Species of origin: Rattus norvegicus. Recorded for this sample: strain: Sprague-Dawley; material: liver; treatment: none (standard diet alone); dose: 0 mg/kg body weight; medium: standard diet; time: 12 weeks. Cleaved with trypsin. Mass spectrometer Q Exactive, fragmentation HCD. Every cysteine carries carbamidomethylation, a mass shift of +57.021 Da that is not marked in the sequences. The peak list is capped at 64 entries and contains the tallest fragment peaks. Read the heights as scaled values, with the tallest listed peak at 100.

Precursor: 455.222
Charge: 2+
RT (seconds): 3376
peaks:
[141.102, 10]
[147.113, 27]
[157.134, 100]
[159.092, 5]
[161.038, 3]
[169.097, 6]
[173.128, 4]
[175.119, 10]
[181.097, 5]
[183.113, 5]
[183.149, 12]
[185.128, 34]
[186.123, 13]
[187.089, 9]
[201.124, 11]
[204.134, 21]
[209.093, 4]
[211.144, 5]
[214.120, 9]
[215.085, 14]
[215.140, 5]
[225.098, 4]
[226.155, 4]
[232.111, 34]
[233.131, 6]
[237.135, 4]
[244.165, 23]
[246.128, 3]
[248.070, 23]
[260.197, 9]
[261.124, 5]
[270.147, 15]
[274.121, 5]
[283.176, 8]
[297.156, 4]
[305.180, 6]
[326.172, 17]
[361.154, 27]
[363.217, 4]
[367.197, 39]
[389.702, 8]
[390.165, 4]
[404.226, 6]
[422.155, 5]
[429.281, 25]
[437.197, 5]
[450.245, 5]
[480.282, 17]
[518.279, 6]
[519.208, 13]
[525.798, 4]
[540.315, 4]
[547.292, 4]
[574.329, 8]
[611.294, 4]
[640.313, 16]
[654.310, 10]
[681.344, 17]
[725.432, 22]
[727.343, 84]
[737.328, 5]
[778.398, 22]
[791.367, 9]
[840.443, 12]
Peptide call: MPYEEIK
Chance of being right: 90%
Mods: none; Formula: C41H64N8O13S; Calculated mass: 908.4314 Da; Intensity explained: 10%; Bonds covered: 5 of 6
Marked peaks: y1 = 147.113, y2 = 260.197, y4 = 518.279, y5 = 681.344, y6 = 778.398, y6++ = 389.702